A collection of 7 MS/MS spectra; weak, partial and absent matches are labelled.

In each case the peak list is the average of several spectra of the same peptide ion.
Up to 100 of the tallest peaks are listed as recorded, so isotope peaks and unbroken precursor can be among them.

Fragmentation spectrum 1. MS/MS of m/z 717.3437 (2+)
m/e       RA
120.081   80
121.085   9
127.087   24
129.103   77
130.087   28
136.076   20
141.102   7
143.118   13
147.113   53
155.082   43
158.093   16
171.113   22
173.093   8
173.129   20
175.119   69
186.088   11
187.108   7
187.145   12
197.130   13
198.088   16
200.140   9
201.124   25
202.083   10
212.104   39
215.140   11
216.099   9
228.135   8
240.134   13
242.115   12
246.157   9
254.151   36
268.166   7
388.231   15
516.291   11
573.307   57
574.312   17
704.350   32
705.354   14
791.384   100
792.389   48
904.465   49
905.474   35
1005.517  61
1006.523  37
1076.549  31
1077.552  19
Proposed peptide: [Formyl]-AGGGSATLSMGQAAAR
Conf.: 0.50
Alternative assignments: AGGGS[Formyl]ATLSMGQAAAR, 0.50
Protein match: Malate dehydrogenase (mdh, P61889)
Marked peaks under the best match: 791.384 y8, 175.119 y1, 1005.517 y10, 573.307 y6, 904.465 y9, 792.389 y8 isotope, 155.082 internal AT-H2O, 1006.523 y10 isotope, 905.474 y9 isotope, 704.350 y7, 1076.549 y11, 201.124 internal LS, 173.129 internal LS-CO, 1077.552 y11 isotope, 574.312 y6 isotope, 198.088 internal GSA-H2O, 158.093 y1-NH3, 388.231 y4, 705.354 y7 isotope, 197.130 internal TL-H2O, 187.145 internal TL-CO, 215.140 internal TL, 186.088 a3, 516.291 y5, 202.083 internal GGS, 216.099 internal GSA, 246.157 y2, 173.093 internal AT

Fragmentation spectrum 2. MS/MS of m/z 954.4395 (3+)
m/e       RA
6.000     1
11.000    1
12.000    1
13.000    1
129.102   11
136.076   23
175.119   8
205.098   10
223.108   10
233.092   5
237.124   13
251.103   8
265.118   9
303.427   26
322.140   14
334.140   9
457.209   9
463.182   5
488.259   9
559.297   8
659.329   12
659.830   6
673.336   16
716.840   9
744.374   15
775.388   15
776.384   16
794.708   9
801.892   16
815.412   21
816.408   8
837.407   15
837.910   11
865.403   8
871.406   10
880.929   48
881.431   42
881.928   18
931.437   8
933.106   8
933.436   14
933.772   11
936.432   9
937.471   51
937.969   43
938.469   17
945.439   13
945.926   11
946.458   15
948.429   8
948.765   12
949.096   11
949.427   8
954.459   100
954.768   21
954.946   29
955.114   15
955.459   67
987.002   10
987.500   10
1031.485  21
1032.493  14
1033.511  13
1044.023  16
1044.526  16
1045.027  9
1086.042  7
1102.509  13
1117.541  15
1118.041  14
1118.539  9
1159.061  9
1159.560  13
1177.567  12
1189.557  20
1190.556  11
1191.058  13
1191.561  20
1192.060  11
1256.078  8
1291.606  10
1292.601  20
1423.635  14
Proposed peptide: YSTEM[Oxidation]M[Oxidation]NVISAGLDKSATDAANAAQNR
Conf.: 0.99
Protein match: Outer membrane protein assembly factor BamC (bamC, P0A903); Residues the ladder does not order: Y1-S2, T3-M5, G12-L13, T18-D19, A24-N26
Marked peaks: 937.471 y19^2, 880.929 y18^2, 937.969 y19^2 isotope, 881.431 y18^2 isotope, 136.076 Y immonium, 815.412 y8, 1031.485 y10, 1189.557 y12, 881.928 y18^2 2nd isotope, 938.469 y19^2 2nd isotope, 1044.526 y21^2 isotope, 801.892 y16^2, 673.336 y6, 1044.023 y21^2, 744.374 y7, 1117.541 y22^2, 837.407 y17^2, 1118.041 y22^2 isotope, 933.436 parent-CH4SO^3 isotope, 1032.493 y10 isotope, 1102.509 y11, 1033.511 y10 2nd isotope, 659.329 y13^2, 948.765 parent-H2O^3 isotope, 949.096 parent-H2O^3 2nd isotope, 933.772 parent-CH4SO^3 2nd isotope, 837.910 y17^2 isotope, 1190.556 y12 isotope, 871.406 b16-H2O^2, 223.108 a2, 987.500 y20^2 isotope, 987.002 y20^2, 334.140 b3-H2O, 457.209 y9-NH3^2, 716.840 y14^2, 1045.027 y21^2 2nd isotope, 1118.539 y22^2 2nd isotope, 488.259 y4, 933.106 parent-CH4SO^3, 948.429 parent-H2O^3, 816.408 y8 isotope, 251.103 b2, 559.297 y5, 175.119 y1, 949.427 parent-H2O^3 3rd isotope, 659.830 y13^2 isotope, 463.182 b4-H2O, 233.092 b2-H2O

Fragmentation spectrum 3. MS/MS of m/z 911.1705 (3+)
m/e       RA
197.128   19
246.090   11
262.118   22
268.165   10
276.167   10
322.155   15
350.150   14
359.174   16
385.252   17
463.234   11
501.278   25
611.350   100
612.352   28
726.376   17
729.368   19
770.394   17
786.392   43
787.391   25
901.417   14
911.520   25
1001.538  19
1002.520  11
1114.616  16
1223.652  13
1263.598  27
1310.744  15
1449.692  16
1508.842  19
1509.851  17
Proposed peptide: WYLVAHPGVSIPTPVIFKDPELPR
Conf.: 0.90
Protein match: 4-diphosphocytidyl-2-C-methyl-D-erythritol kinase (ispE, P62615); Residues the ladder does not order: W1-Y2, V4-H6, P7-I11, P12-T13, P14-V15, F17-K18, P20-E21, L22-R24
Marked peaks: 611.350 y5, 612.352 y5 isotope, 501.278 y8^2, 1508.842 y13, 197.128 internal PV, 1001.538 y8, 1509.851 y13 isotope, 770.394 b6, 385.252 y3, 726.376 y6, 1114.616 y9, 1310.744 y11, 322.155 a2, 350.150 b2, 1223.652 b11, 463.234 b3, 276.167 internal FK

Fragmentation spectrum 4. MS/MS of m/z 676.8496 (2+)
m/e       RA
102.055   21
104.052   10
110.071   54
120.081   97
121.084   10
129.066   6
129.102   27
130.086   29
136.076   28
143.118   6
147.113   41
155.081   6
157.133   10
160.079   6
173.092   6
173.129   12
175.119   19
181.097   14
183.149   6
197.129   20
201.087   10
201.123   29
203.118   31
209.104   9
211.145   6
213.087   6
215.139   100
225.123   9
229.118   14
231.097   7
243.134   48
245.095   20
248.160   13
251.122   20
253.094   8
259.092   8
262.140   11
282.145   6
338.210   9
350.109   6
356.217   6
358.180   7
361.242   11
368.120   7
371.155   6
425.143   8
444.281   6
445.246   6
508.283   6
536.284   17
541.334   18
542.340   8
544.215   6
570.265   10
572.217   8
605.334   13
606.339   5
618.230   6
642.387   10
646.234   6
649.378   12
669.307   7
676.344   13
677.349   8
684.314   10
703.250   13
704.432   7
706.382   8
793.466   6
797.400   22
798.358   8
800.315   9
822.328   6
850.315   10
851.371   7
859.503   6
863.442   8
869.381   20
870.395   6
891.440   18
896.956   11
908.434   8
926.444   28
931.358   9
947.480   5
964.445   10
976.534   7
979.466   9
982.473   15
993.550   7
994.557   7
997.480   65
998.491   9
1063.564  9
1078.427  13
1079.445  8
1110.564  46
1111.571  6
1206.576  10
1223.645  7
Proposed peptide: ELLAEIAELSDK and a sodium ion in place of a proton (+21.982 Da), position not fixed by the fragments
Conf.: 0.99
Protein match: Alkyl hydroperoxide reductase subunit F (ahpF, P35340)
Marked peaks: 215.139 a2, 997.480 y9, 243.134 b2, 1110.564 y10, 147.113 y1, 130.086 y1-NH3, 926.444 y8, 129.102 y1-H2O, 797.400 y7, 102.055 a1, 891.440 b8, 262.140 y2, 684.314 y6, 1206.576 b11, 979.466 y9-H2O, 225.123 b2-H2O, 998.491 y9 isotope, 338.210 b3-H2O, 863.442 a8, 908.434 y8-H2O, 1223.645 y11, 356.217 b3, 1111.571 y10 isotope

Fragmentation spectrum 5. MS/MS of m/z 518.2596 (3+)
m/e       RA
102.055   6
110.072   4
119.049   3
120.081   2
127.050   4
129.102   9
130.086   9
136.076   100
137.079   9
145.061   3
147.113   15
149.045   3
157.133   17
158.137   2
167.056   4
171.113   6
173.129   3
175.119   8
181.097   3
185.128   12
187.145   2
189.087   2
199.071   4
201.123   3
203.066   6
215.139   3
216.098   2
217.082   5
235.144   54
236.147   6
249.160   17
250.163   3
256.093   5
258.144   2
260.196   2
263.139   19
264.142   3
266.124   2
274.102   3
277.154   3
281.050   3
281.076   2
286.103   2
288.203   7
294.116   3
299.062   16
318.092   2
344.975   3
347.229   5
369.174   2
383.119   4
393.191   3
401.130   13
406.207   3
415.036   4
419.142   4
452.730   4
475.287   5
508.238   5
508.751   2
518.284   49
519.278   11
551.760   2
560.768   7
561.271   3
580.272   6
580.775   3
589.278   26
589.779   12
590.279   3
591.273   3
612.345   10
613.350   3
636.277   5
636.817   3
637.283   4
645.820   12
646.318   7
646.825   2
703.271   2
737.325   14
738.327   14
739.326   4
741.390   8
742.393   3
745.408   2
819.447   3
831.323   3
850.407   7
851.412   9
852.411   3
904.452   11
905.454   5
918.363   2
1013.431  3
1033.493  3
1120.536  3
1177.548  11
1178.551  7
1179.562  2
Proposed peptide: VYIGSEYEHQSIK
Conf.: 0.99
Protein match: 3-hydroxy-5-phosphonooxypentane-2,4-dione thiolase (lsrF, P76143); Residues the ladder does not order: V1-Y2
Marked peaks: 136.076 Y immonium, 235.144 a2, 589.278 y10^2, 263.139 b2, 249.160 internal YI-CO, 147.113 y1, 589.779 y10^2 isotope, 645.820 y11^2, 1177.548 y10, 904.452 y7, 612.345 y5, 129.102 y1-H2O, 137.079 Y immonium isotope, 130.086 y1-NH3, 741.390 y6, 560.768 y9^2, 646.318 y11^2 isotope, 1178.551 y10 isotope, 236.147 a2 isotope, 580.272 y10-H2O^2, 171.113 internal IG, 102.055 E immonium, 347.229 y3, 475.287 y4, 256.093 internal GSE-H2O, 905.454 y7 isotope, 217.082 internal SE, 452.730 y7^2, 110.072 H immonium, 199.071 internal SE-H2O, 127.050 internal GS-H2O, 393.191 y10^3, 173.129 internal SI-CO, 1033.493 y8, 590.279 y10^2 2nd isotope, 742.393 y6 isotope, 561.271 y9^2 isotope, 277.154 internal YI, 613.350 y5 isotope, 1120.536 y9, 580.775 y10-H2O^2 isotope, 250.163 internal YI-CO isotope, 145.061 internal GS, 274.102 internal GSE, 201.123 internal SI, 264.142 b2 isotope, 636.817 y11-H2O^2, 260.196 y2, 646.825 y11^2 2nd isotope, 266.124 internal HQ, 1179.562 y10 2nd isotope, 258.144 internal IGS, 216.098 internal QS, 189.087 internal SE-CO, 551.760 y9-H2O^2

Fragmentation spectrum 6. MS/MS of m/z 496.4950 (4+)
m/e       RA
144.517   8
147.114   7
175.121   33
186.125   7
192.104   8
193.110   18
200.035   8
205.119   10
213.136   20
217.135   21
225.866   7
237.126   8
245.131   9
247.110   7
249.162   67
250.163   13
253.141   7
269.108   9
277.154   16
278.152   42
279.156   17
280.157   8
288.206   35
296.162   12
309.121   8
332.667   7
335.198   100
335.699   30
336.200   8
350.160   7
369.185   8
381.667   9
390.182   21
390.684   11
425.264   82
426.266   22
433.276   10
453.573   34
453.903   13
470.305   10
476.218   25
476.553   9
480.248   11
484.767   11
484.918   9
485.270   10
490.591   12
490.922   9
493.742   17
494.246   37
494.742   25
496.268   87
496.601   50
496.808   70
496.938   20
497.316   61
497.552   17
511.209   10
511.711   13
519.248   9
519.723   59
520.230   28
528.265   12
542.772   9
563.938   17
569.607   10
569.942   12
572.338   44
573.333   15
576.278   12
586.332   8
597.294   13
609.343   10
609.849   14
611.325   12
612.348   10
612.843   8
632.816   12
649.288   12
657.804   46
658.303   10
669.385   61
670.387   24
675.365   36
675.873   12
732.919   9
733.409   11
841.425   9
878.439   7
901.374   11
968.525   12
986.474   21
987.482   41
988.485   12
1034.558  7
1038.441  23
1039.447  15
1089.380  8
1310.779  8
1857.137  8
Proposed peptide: YIHRQNQDSGDPFHIR
Conf.: 0.99
Protein match: L-fucose operon activator (fucR, P0ACK8); Residues the ladder does not order: Y1-I2, H3-D8, G10-D11
Marked peaks: 335.198 y5^2, 425.264 y3, 249.162 a2, 669.385 y5, 657.804 b11^2, 572.338 y4, 278.152 y4-NH3^2, 288.206 y2, 175.121 y1, 335.699 y5^2 isotope, 670.387 y5 isotope, 426.266 y3 isotope, 217.135 internal PF-CO, 213.136 y3^2, 277.154 b2, 573.333 y4 isotope, 250.163 a2 isotope, 649.288 b11-NH3^2, 569.942 y14^3 isotope, 528.265 b8^2, 569.607 y14^3, 658.303 b11^2 isotope, 245.131 internal PF, 841.425 y7, 519.248 b8-H2O^2, 336.200 y5^2 2nd isotope

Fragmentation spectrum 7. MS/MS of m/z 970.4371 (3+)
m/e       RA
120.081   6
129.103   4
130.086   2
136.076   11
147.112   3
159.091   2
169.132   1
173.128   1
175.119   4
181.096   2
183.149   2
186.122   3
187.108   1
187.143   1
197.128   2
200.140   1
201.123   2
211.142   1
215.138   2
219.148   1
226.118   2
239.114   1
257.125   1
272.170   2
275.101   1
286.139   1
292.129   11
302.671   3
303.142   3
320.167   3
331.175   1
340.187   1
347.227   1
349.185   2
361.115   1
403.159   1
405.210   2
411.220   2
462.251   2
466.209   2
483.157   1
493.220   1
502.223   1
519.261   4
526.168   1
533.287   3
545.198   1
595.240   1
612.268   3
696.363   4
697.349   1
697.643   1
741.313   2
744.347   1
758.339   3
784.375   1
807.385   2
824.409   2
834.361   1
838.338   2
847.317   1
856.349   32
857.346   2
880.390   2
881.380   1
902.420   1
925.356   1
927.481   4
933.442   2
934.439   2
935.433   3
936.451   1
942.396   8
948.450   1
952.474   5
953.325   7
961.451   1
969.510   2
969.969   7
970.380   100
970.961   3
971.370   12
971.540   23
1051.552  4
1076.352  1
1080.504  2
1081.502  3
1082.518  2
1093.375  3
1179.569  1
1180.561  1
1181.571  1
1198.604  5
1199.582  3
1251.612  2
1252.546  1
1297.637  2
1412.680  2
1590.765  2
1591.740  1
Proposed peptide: YQLNPQGM[Oxidation]DTSN[Deamidated]MDVFVQQYADTVK
Conf.: 0.50
Alternative assignments: YQLNPQGMDTSN[Deamidated]M[Oxidation]DVFVQQYADTVK, 0.45
Protein match: Thiol:disulfide interchange protein DsbA (dsbA, P0AEG4)
Marked peaks under the best match: 292.129 b2, 136.076 Y immonium, 120.081 F immonium, 952.474 y8, 1198.604 y10, 519.261 b4, 696.363 y6, 1051.552 y9, 129.103 y1-H2O, 147.112 y1, 533.287 y5, 935.433 y8-NH3, 462.251 y4, 405.210 b3, 130.086 y1-NH3, 1297.637 y11, 1412.680 y12, 807.385 y7-NH3, 824.409 y7, 784.375 b7-NH3, 347.227 y3, 275.101 b2-NH3, 545.198 internal PQGM[Oxidation]D, 502.223 b4-NH3, 1181.571 y10-NH3, 744.347 b6, 936.451 y8-NH3 isotope, 948.450 b8

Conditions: In terms of species, the sample is from Escherichia coli. The technique used to fragment the peptides was HCD.